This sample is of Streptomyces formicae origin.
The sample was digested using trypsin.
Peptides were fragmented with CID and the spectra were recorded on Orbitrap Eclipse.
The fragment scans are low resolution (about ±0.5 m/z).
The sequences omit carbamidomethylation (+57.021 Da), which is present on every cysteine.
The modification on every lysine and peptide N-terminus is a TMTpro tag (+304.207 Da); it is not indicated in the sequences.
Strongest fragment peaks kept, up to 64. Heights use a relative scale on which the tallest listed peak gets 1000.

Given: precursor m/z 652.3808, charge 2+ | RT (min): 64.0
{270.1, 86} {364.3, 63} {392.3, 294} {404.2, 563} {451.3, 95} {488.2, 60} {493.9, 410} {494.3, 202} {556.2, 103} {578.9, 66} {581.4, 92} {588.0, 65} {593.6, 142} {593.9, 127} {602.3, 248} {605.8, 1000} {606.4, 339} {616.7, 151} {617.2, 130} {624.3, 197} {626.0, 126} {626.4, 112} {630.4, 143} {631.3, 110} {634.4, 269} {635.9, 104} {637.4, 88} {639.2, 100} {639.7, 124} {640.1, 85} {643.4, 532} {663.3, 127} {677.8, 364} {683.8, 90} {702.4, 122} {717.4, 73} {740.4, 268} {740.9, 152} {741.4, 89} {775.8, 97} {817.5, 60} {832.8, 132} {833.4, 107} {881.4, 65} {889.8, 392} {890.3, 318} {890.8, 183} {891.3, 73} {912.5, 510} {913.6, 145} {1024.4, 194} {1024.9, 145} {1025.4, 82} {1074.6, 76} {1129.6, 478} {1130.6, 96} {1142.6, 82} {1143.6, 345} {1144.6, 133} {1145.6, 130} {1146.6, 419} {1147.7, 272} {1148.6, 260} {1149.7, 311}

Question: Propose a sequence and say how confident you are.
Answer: SPLPTLTDR
ID confidence: 98%

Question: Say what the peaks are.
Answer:
364.3	a1+
392.3	b1+
602.3	b3+
643.4	prec-H2O++
702.4	y6+
912.5	y8+
1129.6	b8+
1130.6	b8+ 13C

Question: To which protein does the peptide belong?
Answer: Response regulatory protein (KY5_3697, A0A291QB76), residues 144 to 152.

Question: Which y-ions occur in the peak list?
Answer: y6 and y8.